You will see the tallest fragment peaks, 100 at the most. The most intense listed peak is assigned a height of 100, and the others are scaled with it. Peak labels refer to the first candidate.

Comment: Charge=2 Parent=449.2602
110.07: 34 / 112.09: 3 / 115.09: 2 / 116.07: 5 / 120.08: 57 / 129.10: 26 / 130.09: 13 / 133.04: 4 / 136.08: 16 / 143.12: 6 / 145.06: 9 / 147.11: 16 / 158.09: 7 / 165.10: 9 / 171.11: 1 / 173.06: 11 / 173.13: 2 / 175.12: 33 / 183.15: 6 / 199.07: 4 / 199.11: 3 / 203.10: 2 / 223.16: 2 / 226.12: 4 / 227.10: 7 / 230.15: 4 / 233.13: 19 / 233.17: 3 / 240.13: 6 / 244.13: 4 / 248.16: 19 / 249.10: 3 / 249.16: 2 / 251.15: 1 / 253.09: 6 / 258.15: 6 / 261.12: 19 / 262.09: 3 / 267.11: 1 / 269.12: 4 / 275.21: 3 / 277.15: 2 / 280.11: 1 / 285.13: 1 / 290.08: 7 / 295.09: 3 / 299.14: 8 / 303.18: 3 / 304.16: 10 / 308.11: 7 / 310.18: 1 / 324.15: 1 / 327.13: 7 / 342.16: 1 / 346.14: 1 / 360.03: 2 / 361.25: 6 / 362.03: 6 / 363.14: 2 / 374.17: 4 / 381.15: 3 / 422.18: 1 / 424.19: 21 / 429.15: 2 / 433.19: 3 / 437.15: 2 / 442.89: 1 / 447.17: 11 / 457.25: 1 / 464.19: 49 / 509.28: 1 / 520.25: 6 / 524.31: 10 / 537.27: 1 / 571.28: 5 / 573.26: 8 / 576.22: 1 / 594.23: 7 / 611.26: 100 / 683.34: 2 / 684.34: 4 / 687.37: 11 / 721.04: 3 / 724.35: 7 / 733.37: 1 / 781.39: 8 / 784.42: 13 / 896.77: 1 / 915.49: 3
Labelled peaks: y1 +K 147.11, y2 +T 248.16, y3 +I 361.25, y4 +Y 524.31, y5 +Y 687.37, y6 +P 784.42, b4 537.27, y1-H2O 129.10, y1-NH3 130.09, y2-H2O 230.15, a2 183.15, a4 509.28, immonium Y 136.08
Suggested sequence: LPYYITK
Estimated confidence: very high, 99%
Mods: none; Calculated mass: 896.5008 Da; Precursor mass error: +5.7 ppm; Matched intensity: 19%; From protein: Acetyltransferase (GNAT) domain protein (TPHV1_420005, A0A0B7GVK6); Location: 43-49; Order taken from the database: none

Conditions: Recorded for this sample: material: cell pellet. The protein sample was treated with trypsin for digestion. The data come from Q Exactive.